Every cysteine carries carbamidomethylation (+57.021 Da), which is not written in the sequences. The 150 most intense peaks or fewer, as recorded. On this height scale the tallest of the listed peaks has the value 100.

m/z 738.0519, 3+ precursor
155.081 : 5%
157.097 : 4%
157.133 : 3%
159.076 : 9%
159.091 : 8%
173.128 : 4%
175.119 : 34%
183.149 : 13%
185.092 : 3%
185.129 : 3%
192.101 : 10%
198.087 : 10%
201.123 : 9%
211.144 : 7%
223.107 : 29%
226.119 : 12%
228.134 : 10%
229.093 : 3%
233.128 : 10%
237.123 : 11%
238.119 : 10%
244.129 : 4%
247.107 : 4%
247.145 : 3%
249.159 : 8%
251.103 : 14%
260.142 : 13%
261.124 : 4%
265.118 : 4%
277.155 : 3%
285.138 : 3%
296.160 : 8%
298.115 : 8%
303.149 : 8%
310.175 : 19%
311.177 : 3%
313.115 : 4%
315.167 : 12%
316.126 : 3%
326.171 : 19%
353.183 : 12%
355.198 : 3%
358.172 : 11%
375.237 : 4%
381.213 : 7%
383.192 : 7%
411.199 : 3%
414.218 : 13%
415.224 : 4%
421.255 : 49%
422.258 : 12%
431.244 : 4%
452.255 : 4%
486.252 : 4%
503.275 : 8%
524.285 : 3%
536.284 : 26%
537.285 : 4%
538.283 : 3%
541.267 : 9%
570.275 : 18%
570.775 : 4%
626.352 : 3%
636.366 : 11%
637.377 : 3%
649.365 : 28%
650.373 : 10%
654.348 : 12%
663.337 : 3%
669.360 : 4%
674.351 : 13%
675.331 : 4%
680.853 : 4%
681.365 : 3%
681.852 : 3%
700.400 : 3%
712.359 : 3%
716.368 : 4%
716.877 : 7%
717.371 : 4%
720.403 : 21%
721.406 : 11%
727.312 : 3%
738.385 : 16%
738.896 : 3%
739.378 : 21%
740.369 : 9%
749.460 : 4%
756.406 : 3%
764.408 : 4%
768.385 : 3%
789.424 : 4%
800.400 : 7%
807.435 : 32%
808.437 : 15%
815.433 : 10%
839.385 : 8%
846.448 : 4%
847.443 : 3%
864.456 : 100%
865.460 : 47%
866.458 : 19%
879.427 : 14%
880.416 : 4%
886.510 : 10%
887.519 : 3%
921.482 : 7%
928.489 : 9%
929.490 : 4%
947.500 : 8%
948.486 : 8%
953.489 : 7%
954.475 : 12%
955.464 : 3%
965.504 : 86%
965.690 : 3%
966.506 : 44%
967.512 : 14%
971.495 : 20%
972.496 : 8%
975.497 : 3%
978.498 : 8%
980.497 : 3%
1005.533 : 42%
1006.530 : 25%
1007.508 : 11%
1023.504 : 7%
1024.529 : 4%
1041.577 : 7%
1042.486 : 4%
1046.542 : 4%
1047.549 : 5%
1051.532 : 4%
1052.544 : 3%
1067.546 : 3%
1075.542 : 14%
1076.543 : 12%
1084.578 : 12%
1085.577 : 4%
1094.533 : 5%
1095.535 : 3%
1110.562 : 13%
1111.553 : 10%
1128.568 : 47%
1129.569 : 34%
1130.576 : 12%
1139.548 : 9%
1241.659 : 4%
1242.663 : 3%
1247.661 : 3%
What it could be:
1) [Carbamyl]-KMKPLDGSALYTGSALDFVR, probability 99%
Molecular formula: C98H158N26O30S | Explained intensity: 56% | Bond coverage: 13 of 19 | Protein match: Collagen alpha-3(VI) chain (COL6A3, P12111) | Organism: Homo sapiens
Interpreted peaks: y(1) +R at 175.12, y(3) +FV at 421.26, y(4) +D at 536.28, y(5) +L at 649.37, y(6) +A at 720.40, y(7) +S at 807.44, y(8) +G at 864.46, y(9) +T at 965.50, y(10) +Y at 1128.57, y(11) +L at 1241.66, b(2) +[Carbamyl]-KM at 303.15, b(3) +K at 431.24, b(6) +PLD at 756.41, b(9) +GSA at 971.50, b(9)++ at 486.25, b(10) +L at 1084.58, y(7)-H2O at 789.42, y(8)-H2O at 846.45, y(9)-H2O at 947.50, y(9)-NH3 at 948.49, y(10)-H2O at 1110.56, b(2)-H2O at 285.14, b(3)-NH3 at 414.22, b(9)-H2O at 953.49, b(9)-NH3 at 954.48, b(10)-NH3 at 1067.55, int. AL-CO at 157.13, int. SA at 159.08, int. PL-CO at 183.15, int. AL at 185.13, int. PL at 211.14, int. YT-CO at 237.12, int. YT-H2O at 247.11, int. FV at 247.15, int. LY-CO at 249.16, int. MK at 260.14, int. YT at 265.12, int. LY at 277.16, int. PLD at 326.17, int. PLDG at 383.19, b(3)-NH3 iso1 at 415.22, y(3) iso1 at 422.26, y(4) iso1 at 537.29, y(5) iso1 at 650.37, y(6) iso1 at 721.41, y(7) iso1 at 808.44, y(8) iso1 at 865.46, y(8) iso2 at 866.46, y(9) iso1 at 966.51, y(9) iso2 at 967.51, b(9) iso1 at 972.50, b(10) iso1 at 1085.58, y(10) iso1 at 1129.57, y(10) iso2 at 1130.58, y(11) iso1 at 1242.66

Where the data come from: The sample was sourced from Homo sapiens. The sample: material: lung tissue; clinical group: lung squamous cell carcinoma tumor; method: label-free LC-MS/MS, Q Exactive, basic reversed-phase fractionation; fraction: bRPLC fraction 12. Protease: trypsin. Fragmentation technique: HCD.